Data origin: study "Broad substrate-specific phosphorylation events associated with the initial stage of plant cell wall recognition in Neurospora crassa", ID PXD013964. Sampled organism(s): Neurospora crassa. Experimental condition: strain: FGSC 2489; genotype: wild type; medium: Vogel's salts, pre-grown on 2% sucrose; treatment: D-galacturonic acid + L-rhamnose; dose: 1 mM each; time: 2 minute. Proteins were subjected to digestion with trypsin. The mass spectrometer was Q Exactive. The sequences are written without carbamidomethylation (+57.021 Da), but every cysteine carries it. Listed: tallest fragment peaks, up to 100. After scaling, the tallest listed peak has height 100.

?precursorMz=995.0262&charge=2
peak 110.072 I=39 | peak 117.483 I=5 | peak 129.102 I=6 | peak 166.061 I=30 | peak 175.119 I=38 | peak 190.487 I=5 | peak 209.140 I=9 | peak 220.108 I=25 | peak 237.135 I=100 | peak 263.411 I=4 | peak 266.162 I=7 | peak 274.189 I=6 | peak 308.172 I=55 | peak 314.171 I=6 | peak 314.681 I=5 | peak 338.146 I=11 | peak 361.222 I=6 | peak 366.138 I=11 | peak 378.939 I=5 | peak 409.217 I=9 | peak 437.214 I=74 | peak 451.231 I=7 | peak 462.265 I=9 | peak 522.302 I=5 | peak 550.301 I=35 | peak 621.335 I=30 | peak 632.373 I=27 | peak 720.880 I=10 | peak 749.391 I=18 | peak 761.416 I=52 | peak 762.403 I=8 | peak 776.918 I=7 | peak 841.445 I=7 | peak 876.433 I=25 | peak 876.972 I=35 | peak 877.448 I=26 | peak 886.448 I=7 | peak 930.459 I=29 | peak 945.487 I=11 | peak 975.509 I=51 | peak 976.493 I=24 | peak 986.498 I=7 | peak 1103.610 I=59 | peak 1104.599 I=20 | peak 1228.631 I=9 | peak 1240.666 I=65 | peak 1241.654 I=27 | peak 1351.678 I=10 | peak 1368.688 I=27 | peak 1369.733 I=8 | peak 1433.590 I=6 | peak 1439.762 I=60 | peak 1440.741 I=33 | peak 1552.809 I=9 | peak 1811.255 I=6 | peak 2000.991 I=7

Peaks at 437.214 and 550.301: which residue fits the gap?
The difference is 113.087, which corresponds to leucine or isoleucine (L/I), residue mass 113.084.

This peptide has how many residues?
The peptide has 18 residues.

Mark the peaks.
ion	m/z
H immonium	110.072
y(1)	175.119
a(2)	209.140
b(2)	237.135
HK internal	266.162
y(2)	274.189
b(3)	308.172
AEI internal	314.171
HAE internal	338.146
y(3)	361.222
a(4)	409.217
b(4)	437.214
HAEI internal	451.231
y(4)	462.265
a(5)	522.302
b(5)	550.301
b(6)	621.335
y(6)	632.373
b(7)	749.391
y(7)	761.416
y(14)++	776.918
y(15)++	841.445
y(8)	876.433
y(16)++	876.972
b(8)	886.448
y(17)++	945.487
y(9)	975.509
precursor-NH3++	986.498
y(10)	1103.610
b(11)	1228.631
y(11)	1240.666
y(12)-NH3	1351.678
y(13)	1439.762

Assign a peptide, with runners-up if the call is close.
VHAEIAQHKVDEAVTSVR
Posterior probability: 99%

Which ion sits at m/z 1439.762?
m/z 1439.762 corresponds to y(13), i.e. the last 13 residues (AQHKVDEAVTSVR), charge 1+.

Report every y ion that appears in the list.
y1, y2, y3, y4, y6, y7, y8, y9, y10, y11, y13, y14, y15, y16 and y17.